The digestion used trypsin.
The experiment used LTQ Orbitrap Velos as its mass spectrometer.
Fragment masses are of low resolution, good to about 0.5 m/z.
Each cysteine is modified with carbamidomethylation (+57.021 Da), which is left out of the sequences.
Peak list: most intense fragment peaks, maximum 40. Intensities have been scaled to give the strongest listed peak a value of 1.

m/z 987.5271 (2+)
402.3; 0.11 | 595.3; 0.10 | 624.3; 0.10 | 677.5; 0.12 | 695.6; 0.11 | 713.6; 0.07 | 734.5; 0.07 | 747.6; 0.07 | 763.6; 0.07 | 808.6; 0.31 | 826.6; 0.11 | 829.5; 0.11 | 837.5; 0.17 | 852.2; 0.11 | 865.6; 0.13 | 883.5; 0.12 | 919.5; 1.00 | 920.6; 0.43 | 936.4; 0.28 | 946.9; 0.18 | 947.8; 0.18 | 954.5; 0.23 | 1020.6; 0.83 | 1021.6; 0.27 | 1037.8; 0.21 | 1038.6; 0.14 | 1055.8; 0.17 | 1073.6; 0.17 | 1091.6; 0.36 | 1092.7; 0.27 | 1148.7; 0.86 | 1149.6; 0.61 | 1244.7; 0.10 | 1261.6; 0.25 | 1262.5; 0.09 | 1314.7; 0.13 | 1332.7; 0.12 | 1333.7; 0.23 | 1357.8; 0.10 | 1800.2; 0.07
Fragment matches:
624.3 → b7-H2O
695.6 → b8-H2O
713.6 → b8
808.6 → b9-H2O
826.6 → b9
852.2 → y16(2+)
865.6 → b10-H2O
883.5 → b10
919.5 → y7
920.6 → y7 M+1
936.4 → b11-H2O
954.5 → b11
1020.6 → y8
1021.6 → y8 M+1
1037.8 → b12-H2O
1038.6 → b12-H2O M+1
1055.8 → b12
1073.6 → y9-H2O
1091.6 → y9
1092.7 → y9 M+1
1148.7 → y10
1149.6 → y10 M+1
1244.7 → y11-NH3
1261.6 → y11
1262.5 → y11 M+1
1314.7 → y12-H2O
1332.7 → y12
1800.2 → b18
Best match: GLTLGSLALGATPWQTMTR
Certainty: 0.90
Elemental formula: C87H144N24O26S; Monoisotopic mass: 1973.0404 Da; Precursor mass error: -0.4 ppm; Matched intensity: 84%; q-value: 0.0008; Neutral mass: 1973.040 Da